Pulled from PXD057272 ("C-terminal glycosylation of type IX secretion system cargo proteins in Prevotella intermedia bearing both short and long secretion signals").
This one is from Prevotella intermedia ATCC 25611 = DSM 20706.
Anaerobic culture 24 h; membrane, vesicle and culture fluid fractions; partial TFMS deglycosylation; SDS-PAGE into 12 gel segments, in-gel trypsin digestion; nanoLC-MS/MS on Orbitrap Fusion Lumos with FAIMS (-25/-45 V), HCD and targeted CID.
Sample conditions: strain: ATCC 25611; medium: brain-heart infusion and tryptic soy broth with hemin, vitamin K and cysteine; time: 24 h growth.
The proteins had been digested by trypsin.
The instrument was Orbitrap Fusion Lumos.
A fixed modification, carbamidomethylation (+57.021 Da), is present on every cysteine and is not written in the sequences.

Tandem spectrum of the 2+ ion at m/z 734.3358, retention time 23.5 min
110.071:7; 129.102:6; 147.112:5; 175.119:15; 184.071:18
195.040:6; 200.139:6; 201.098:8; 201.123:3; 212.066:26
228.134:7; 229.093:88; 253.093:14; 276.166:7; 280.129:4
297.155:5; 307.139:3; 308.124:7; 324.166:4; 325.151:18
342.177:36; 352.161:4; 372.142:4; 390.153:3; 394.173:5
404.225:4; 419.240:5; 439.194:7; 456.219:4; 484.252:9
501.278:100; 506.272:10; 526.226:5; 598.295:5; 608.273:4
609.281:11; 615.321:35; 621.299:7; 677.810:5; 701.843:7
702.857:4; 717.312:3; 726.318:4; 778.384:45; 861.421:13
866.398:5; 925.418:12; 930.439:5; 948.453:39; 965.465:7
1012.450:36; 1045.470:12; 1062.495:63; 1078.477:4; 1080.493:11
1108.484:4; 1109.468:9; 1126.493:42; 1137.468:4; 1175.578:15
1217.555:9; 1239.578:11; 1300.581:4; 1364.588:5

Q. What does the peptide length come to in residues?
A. Number of residues: 12.

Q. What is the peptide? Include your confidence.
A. NNLNSM(+15.99)YNPQTR
Chance of being right: 0.99

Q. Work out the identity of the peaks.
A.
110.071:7 [unassigned]; 129.102:6 [unassigned]; 147.112:5 [unassigned]; 175.119:15 [y1]; 184.071:18 [unassigned]
195.040:6 [unassigned]; 200.139:6 [internal NL-CO]; 201.098:8 [a2]; 201.123:3 [unassigned]; 212.066:26 [b2-NH3]
228.134:7 [internal NL]; 229.093:88 [b2]; 253.093:14 [unassigned]; 276.166:7 [y2]; 280.129:4 [unassigned]
297.155:5 [unassigned]; 307.139:3 [unassigned]; 308.124:7 [unassigned]; 324.166:4 [b3-H2O]; 325.151:18 [b3-NH3]
342.177:36 [b3]; 352.161:4 [unassigned]; 372.142:4 [unassigned]; 390.153:3 [unassigned]; 394.173:5 [unassigned]
404.225:4 [y3]; 419.240:5 [unassigned]; 439.194:7 [b4-NH3]; 456.219:4 [b4]; 484.252:9 [y4-NH3]
501.278:100 [y4]; 506.272:10 [unassigned]; 526.226:5 [b5-NH3]; 598.295:5 [y5-NH3]; 608.273:4 [unassigned]
609.281:11 [unassigned]; 615.321:35 [y5]; 621.299:7 [unassigned]; 677.810:5 [unassigned]; 701.843:7 [unassigned]
702.857:4 [unassigned]; 717.312:3 [unassigned]; 726.318:4 [unassigned]; 778.384:45 [y6]; 861.421:13 [y7-CH4SO]
866.398:5 [unassigned]; 925.418:12 [y7]; 930.439:5 [unassigned]; 948.453:39 [y8-CH4SO]; 965.465:7 [unassigned]
1012.450:36 [y8]; 1045.470:12 [unassigned]; 1062.495:63 [y9-CH4SO]; 1078.477:4 [unassigned]; 1080.493:11 [unassigned]
1108.484:4 [y9-H2O]; 1109.468:9 [y9-NH3]; 1126.493:42 [y9]; 1137.468:4 [unassigned]; 1175.578:15 [y10-CH4SO]
1217.555:9 [unassigned]; 1239.578:11 [y10]; 1300.581:4 [unassigned]; 1364.588:5 [unassigned]

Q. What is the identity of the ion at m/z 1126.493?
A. What appears at m/z 1126.493 is y9, namely the last 9 residues (NSMYNPQTR), charge 1+.

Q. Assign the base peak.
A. The ion observed at m/z 501.278 is y4. It represents the last 4 residues (PQTR), charge 1+.